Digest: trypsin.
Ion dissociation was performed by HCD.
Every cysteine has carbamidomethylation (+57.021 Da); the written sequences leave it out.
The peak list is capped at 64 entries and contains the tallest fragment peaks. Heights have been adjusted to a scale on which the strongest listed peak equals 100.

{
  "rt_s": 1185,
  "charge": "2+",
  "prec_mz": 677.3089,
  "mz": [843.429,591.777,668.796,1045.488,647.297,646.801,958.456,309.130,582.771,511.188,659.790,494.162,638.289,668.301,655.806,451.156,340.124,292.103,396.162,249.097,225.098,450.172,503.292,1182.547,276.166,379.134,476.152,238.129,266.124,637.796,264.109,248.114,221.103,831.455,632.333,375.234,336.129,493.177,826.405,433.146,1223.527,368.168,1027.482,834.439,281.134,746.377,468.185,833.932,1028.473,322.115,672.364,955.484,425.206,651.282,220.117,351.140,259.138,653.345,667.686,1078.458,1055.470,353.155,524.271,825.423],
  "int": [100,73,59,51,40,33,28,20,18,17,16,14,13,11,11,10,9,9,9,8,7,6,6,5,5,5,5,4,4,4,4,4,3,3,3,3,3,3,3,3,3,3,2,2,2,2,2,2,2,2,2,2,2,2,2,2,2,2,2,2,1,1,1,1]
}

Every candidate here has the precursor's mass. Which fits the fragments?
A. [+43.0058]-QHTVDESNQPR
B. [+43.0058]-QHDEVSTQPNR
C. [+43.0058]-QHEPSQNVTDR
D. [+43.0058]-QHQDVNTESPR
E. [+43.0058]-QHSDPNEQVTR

The answer is [+43.0058]-QHSDPNEQVTR, option E. Per candidate, the matched b and y ions number 4 for A, 4 for B, 4 for C, 5 for D and 14 for E.

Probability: 0.99
Matched peaks: 225.098 int HS; 259.138 y(2)-NH3; 276.166 y(2); 281.134 a(2); 292.103 b(2)-NH3; 309.130 b(2); 322.115 int HSD-H2O; 340.124 int HSD; 368.168 a(3); 375.234 y(3); 379.134 b(3)-NH3; 396.162 b(3); 493.177 b(4)-H2O; 494.162 b(4)-NH3; 503.292 y(4); 511.188 b(4); 582.771 y(10)-H2O++; 591.777 y(10)++; 632.333 y(5); 668.301 parent-H2O++; 668.796 parent-NH3++; 746.377 y(6); 825.423 y(7)-H2O; 826.405 y(7)-NH3; 843.429 y(7); 958.456 y(8); 1027.482 y(9)-H2O; 1045.488 y(9); 1078.458 b(9); 1182.547 y(10)